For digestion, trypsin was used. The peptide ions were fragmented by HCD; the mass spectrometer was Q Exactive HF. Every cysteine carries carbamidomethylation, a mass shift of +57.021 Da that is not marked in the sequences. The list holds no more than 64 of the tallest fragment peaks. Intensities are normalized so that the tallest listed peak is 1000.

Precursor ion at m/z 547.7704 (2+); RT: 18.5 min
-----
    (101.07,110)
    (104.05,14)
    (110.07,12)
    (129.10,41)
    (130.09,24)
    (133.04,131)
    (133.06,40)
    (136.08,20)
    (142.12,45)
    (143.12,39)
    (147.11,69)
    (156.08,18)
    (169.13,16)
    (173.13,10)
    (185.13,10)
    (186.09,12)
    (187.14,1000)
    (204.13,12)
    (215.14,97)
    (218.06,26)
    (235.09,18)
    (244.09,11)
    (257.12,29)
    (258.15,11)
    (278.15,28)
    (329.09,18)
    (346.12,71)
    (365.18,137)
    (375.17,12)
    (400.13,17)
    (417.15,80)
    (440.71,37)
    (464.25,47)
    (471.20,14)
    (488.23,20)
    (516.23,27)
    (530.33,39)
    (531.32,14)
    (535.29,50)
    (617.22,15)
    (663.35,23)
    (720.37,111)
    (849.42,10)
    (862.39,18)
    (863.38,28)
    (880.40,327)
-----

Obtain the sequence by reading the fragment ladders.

For the precursor at m/z 547.7704 in charge state 2+, the neutral mass is 1093.526 Da.

y-ion series, C-terminus onward, starting at 19.018 (water plus a proton):
y1 147.11: +128.09 = K
y2 278.15: +131.04 = M
y3 365.18: +87.03 = S
y4 464.25: +99.07 = V
y5 535.29: +71.04 = A
y6 663.35: +128.06 = Q
y7 720.37: +57.02 = G
y8 880.40: +160.03 = C(+57.02)
Last y ion to MH+: 214.13 = a mass that would fit L/I + T

b fragments, read from the N-terminus, starting with one proton (1.007):
b2 215.14: +214.13 = a mass that would fit L/I + T
b3 375.17: +160.03 = C(+57.02)

Reading, N- to C-terminus: <214.13>CGQAVSMK (unresolved stretches are given as masses).

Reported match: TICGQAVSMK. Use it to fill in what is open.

TI weighs 214.132, for the gap of 214.13.
Its calculated mass is 1093.526 Da, and the precursor gives 1093.526.

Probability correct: 99%
Annotation: a2+ = 187.14, y8+ = 880.40, y3+ = 365.18, imm(C(cam)) = 133.04, y7+ = 720.37, imm(Q) = 101.07, b2+ = 215.14, CGQA internal = 417.15, CGQ internal = 346.12, y1+ = 147.11, y5+ = 535.29, y4+ = 464.25, y1-H2O+ = 129.10, y8++ = 440.71, GQA internal = 257.12, y2+ = 278.15, y8-NH3+ = 863.38, CG internal = 218.06, y1-NH3+ = 130.09, y6+ = 663.35, y8-H2O+ = 862.39, imm(M) = 104.05, GQ internal = 186.09, b3+ = 375.17, AVS internal = 258.15